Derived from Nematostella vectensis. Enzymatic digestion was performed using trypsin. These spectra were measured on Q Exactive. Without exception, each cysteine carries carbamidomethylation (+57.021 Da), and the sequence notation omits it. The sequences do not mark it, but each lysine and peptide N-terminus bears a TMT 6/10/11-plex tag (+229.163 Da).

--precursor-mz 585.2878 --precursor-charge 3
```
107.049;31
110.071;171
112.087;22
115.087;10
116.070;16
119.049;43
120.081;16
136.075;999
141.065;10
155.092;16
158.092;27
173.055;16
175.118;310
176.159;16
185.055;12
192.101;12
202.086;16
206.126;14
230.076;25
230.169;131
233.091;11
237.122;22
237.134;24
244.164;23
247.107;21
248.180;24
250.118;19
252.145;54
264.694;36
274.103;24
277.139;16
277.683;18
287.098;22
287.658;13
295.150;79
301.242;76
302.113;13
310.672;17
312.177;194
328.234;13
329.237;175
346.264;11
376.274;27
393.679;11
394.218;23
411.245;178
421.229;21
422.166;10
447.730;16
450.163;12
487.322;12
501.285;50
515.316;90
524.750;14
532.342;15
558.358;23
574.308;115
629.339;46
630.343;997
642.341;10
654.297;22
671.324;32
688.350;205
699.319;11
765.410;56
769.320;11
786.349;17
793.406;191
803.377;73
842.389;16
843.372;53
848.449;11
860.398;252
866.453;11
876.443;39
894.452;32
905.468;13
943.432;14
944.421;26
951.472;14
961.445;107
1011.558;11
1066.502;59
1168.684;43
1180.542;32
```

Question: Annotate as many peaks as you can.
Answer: {"110.071": "imm(H)", "112.087": "imm(R-NH3)", "136.075": "imm(Y)", "158.092": "y1-NH3", "173.055": "GD internal", "175.118": "y1", "206.126": "y3^2", "230.076": "DN internal", "230.169": "cleaved tag", "237.134": "VH internal", "274.103": "TGD internal", "287.098": "GDN internal", "287.658": "y4^2", "295.150": "y2-NH3", "301.242": "a1", "302.113": "WD internal", "312.177": "y2", "329.237": "b1", "393.679": "y6-NH3^2", "394.218": "y3-NH3", "411.245": "y3", "450.163": "GDNY internal", "487.322": "a2", "515.316": "b2", "574.308": "y4", "630.343": "b3", "671.324": "y5-NH3", "688.350": "y5", "765.410": "a4", "786.349": "y6-NH3", "793.406": "b4", "803.377": "y6", "842.389": "y7-H2O", "843.372": "y7-NH3", "860.398": "y7", "866.453": "a5", "876.443": "b5-H2O", "894.452": "b5", "943.432": "y8-H2O", "944.421": "y8-NH3", "951.472": "b6", "961.445": "y8", "1066.502": "b7", "1180.542": "b8"}

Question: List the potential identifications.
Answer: VWDYTGDNYVHR
P(correct): 99%

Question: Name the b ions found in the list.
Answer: b1, b2, b3, b4, b5, b6, b7 and b8.

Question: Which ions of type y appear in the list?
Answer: y1, y2, y3, y4, y5, y6, y7 and y8.